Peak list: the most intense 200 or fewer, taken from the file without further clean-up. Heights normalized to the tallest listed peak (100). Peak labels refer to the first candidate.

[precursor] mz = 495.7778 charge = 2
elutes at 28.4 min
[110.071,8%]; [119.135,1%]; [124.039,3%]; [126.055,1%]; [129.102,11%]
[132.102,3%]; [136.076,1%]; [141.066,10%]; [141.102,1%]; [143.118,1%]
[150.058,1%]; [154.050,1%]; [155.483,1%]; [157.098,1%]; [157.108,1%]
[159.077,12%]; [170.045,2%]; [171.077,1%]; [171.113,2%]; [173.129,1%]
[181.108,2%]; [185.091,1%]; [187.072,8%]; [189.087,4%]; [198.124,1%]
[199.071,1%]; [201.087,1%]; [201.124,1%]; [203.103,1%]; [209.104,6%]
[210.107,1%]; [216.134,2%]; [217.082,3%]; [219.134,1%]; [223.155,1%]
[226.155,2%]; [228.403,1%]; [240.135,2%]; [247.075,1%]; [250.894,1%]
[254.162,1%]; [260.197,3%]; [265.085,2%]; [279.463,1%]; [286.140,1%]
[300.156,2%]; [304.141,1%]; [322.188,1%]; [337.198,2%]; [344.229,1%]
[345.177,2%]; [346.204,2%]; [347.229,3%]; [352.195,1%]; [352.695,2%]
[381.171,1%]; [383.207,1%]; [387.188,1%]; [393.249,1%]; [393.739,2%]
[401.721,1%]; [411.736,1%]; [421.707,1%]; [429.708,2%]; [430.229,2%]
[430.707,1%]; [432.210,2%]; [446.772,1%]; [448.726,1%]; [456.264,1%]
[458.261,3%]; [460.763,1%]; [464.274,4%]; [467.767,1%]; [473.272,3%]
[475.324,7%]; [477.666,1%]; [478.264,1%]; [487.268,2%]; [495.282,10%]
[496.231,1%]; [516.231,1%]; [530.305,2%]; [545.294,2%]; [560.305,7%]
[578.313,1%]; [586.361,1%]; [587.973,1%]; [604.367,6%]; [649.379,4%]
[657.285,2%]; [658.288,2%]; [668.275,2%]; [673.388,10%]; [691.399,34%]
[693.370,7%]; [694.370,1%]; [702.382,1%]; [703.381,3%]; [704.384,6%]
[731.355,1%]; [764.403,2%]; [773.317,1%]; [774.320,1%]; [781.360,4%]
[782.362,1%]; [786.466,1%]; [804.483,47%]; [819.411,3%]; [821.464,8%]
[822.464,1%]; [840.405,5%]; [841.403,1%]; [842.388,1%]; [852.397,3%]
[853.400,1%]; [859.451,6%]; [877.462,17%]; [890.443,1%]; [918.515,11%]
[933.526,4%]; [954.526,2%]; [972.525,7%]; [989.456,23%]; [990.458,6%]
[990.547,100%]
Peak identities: 132.102: y1; 159.077: a2; 187.072: b2; 260.197: y2; 300.156: b3; 337.198: y6-H2O++; 344.229: int. KSK; 345.177: int. SEK; 346.204: y6++; 347.229: y3; 387.188: b4; 393.739: y7-H2O++; 430.229: b8++; 432.210: int. SEKS; 458.261: y8-H2O++; 473.272: int. EKSK; 475.324: y4; 487.268: parent-NH3++; 516.231: b5; 586.361: y5-H2O; 604.367: y5; 673.388: y6-H2O; 691.399: y6; 731.355: b7; 786.466: y7-H2O; 804.483: y7; 859.451: b8; 933.526: y8; 990.547: parent
Call: GELSEKSKL
Probability correct: 99%
Modifications: none
Formula: C42H75N11O16
Bonds covered: 8 of 8
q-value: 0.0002

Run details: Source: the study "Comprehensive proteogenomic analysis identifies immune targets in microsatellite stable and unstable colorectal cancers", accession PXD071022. Derived from Homo sapiens. Sample details: material: primary tumor tissue (colon); clinical group: colorectal adenocarcinoma; extract: HLA class I peptides (W6/32 immunoprecipitation). There was no protease digestion in this experiment. The peptides were measured on Orbitrap Ascend.